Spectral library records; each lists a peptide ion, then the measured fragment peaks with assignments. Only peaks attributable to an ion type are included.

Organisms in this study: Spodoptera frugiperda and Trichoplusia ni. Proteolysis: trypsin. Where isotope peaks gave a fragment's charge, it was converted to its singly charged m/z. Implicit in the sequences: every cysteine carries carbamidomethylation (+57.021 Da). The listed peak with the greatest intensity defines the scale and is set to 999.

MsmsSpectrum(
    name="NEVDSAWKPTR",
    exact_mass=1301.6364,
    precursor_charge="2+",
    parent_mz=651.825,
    data=[(159.092, 28, "imm. W"), (175.119, 60, "y1"), (216.098, 235, "a2"), (226.083, 110, "b2-H2O"), (244.093, 518, "b2"), (315.181, 26, "internal WK"), (343.163, 175, "b3"), (356.197, 19, "y3-NH3"), (373.220, 464, "y3"), (458.186, 27, "b4"), (480.750, 64, "y8 2+"), (501.316, 199, "y4"), (594.798, 31, "y10 2+"), (598.251, 22, "b6-H2O"), (643.315, 83, "parent-NH3 2+"), (687.396, 330, "y5"), (758.434, 181, "y6"), (845.462, 593, "y7"), (943.466, 59, "y8-NH3"), (960.490, 999, "y8"), (1059.557, 889, "y9"), (1302.647, 864, "parent")]
)
Est. probability: 0.99

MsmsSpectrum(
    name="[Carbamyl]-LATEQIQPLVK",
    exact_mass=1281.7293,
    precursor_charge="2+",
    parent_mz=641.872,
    data=[(129.102, 359, "a1"), (130.086, 51, "y1-NH3"), (147.113, 253, "y1"), (157.097, 326, "b1"), (183.150, 93, "internal PL-CO"), (203.102, 37, "internal TE-CO"), (211.143, 52, "internal PL"), (213.087, 37, "internal TE-H2O"), (228.135, 287, "b2"), (231.098, 83, "internal TE"), (242.150, 37, "internal QI"), (246.183, 151, "y2"), (310.213, 92, "internal PLV"), (311.173, 201, "b3-H2O"), (329.182, 133, "b3"), (359.157, 106, "internal TEQ"), (440.216, 112, "b4-H2O"), (456.319, 999, "y4"), (458.225, 84, "b4"), (554.820, 40, "y10-H2O 2+"), (567.352, 256, "y5-NH3"), (584.376, 147, "y5"), (586.287, 65, "b5"), (697.465, 301, "y6"), (808.497, 118, "y7-NH3"), (825.523, 458, "y7"), (936.562, 37, "y8-H2O"), (954.567, 322, "y8"), (1055.609, 214, "y9"), (1126.651, 210, "y10")]
)
Est. probability: 0.90

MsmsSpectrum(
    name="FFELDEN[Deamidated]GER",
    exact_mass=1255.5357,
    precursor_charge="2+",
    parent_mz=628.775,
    data=[(120.081, 762, "imm. F"), (175.119, 115, "y1"), (249.124, 75, "internal FE-CO"), (267.150, 893, "a2"), (277.120, 110, "internal FE"), (295.144, 370, "b2"), (361.183, 447, "y3"), (424.189, 95, "b3"), (459.185, 36, "y4-NH3"), (476.210, 196, "y4"), (587.246, 26, "y5-H2O"), (605.254, 347, "y5"), (720.280, 543, "y6"), (833.366, 636, "y7"), (944.395, 143, "y8-H2O"), (962.407, 999, "y8"), (1109.478, 183, "y9")]
)
Est. probability: 0.99

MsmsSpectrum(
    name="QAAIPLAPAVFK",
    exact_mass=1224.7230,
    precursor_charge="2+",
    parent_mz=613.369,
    data=[(120.081, 187, "imm. F"), (129.102, 176, "y1-H2O"), (147.112, 47, "y1"), (200.103, 267, "b2"), (253.129, 95, "b3-H2O"), (254.115, 50, "b3-NH3"), (271.140, 267, "b3"), (549.340, 64, "y11 2+"), (561.341, 239, "y5"), (632.379, 162, "y6"), (842.513, 999, "y8")]
)
Est. probability: 0.99